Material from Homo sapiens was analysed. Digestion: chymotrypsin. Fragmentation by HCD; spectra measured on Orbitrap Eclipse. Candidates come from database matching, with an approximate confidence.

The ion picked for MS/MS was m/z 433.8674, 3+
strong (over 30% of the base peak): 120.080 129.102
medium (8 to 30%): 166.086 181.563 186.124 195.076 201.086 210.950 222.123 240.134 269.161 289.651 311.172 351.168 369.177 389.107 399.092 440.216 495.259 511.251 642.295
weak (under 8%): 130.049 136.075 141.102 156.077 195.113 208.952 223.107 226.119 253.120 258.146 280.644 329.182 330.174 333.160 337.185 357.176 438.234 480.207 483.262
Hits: {"EKEAAEM[Oxidation]GKGSF": "99%"}
Elemental formula: C54H86N14O21S
Calculated monoisotopic mass: 1298.5813 Da
Precursor error: -0.7 ppm
Explained intensity: 44%
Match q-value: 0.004
Observed mass: 1298.580 Da
Residues whose order the peaks leave open: E1-K2, E3-E6, K9-G10
Ion assignments: imm F = 120.080 | y1 = 166.086 | b2-H2O = 240.134 | y2 = 253.120 | b2 = 258.146 | internal KEA-H2O = 311.172 | internal KEA = 329.182 | internal M[Oxidation]GK = 333.160 | b3-H2O = 369.177 | y4 = 438.234 | b4-H2O = 440.216 | y5 = 495.259 | b5-H2O = 511.251 | y6 = 642.295